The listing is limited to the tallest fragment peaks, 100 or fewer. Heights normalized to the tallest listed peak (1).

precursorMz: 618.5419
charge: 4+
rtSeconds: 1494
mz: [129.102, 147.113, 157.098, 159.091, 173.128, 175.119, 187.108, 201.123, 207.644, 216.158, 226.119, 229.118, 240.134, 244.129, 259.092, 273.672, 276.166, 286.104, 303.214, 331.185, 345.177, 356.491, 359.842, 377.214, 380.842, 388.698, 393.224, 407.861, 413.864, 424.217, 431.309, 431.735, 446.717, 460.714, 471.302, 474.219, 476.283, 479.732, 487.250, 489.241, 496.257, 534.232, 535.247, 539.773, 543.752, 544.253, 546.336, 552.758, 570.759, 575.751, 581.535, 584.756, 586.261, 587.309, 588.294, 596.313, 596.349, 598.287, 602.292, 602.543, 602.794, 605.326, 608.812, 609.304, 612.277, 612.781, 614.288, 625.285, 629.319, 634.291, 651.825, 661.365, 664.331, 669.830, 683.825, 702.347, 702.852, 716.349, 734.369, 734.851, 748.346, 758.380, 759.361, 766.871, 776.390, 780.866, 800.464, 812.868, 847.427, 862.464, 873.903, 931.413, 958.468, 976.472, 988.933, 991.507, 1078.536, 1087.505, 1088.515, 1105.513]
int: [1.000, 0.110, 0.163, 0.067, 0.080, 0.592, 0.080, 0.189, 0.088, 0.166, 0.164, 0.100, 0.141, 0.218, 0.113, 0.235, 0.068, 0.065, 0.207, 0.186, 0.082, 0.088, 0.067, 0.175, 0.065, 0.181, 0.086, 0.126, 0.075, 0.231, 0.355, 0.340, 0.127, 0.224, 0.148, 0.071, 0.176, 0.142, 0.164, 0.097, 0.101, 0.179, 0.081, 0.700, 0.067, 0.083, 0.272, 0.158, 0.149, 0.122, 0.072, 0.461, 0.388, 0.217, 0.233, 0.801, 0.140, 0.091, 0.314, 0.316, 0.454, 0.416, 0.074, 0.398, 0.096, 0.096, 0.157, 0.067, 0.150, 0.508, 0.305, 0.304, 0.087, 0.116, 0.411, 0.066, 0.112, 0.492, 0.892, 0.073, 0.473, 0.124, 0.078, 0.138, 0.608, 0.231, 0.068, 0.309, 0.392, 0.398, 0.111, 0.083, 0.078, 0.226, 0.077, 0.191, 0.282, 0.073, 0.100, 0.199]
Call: GRYREEEM(ox)TVVEEADDDKKR
ID confidence: 0.99
Molecular formula: C100H163N31O40S
Error: -0.4 ppm
Source protein: Beta-catenin-like protein 1 (CTNNBL1, Q8WYA6)
Species: Homo sapiens
Neutral mass: 2470.138 Da
Order not shown by the fragments: G1-E7
Explained peaks: y1+ (175.119) | y2+ (303.214) | y3+ (431.309) | y3++ (216.158) | y4+ (546.336) | y4++ (273.672) | y5+ (661.365) | y5++ (331.185) | y6+ (776.390) | y6++ (388.698) | y7+ (847.427) | y7++ (424.217) | y8+ (976.472) | y9+ (1105.513) | y10++ (602.794) | y12++ (702.852) | b7++ (460.714) | b8++ (534.232) | b8+++ (356.491) | b9++ (584.756) | b10++ (634.291) | b11++ (683.825) | b12++ (748.346) | b13++ (812.868) | y3-NH3++ (207.644) | y6-H2O+ (758.380) | y6-NH3+ (759.361) | y8-H2O+ (958.468) | y8-H2O++ (479.732) | y9-H2O+ (1087.505) | y9-H2O++ (544.253) | b9-H2O++ (575.751) | b10-H2O++ (625.285) | p-CH4SO++++ (602.543) | p-NH3++++ (614.288) | int DDKK (487.250)

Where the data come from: Organism(s): Homo sapiens. Conditions of this sample: clinical group: histologically normal; time: fetal; material: ovary; extract: basic reversed-phase peptide fractionation; method: basic reversed-phase fractionation, LTQ Orbitrap Elite; fraction: 06. The proteins had been digested by trypsin. Tandem mass spectra were obtained by HCD.